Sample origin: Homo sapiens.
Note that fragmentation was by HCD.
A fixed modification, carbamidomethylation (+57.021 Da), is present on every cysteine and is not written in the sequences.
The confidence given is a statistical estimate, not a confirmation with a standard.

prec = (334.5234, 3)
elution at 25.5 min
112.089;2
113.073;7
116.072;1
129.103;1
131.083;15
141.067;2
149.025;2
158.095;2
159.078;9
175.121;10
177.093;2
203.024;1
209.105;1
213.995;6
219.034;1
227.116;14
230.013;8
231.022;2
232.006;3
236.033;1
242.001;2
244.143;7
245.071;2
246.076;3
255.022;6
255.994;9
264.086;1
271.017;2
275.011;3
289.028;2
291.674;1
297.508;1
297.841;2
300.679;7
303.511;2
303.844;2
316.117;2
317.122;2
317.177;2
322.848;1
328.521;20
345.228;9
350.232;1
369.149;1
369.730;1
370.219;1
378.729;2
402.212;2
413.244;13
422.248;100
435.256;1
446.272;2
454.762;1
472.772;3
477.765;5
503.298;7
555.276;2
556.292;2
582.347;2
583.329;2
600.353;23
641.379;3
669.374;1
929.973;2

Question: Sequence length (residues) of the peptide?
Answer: The peptide is 10 residues long.

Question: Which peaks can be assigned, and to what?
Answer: 112.089 [immonium R-NH3], 131.083 [a2+], 141.067 [b2-H2O+], 158.095 [y1-NH3+], 159.078 [b2+], 175.121 [y1+], 244.143 [internal SR], 291.674 [y6-H2O++], 300.679 [y6++], 328.521 [parent-H2O+++], 345.228 [y3+], 369.730 [y7-H2O++], 370.219 [y7-NH3++], 378.729 [y7++], 402.212 [b4+], 413.244 [y8-H2O++], 422.248 [y8++], 446.272 [y4+], 472.772 [y9++], 503.298 [y5+], 556.292 [b6+], 582.347 [y6-H2O+], 583.329 [y6-NH3+], 600.353 [y6+]

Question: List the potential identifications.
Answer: GTSRPGTGLR
Estimated probability: 0.99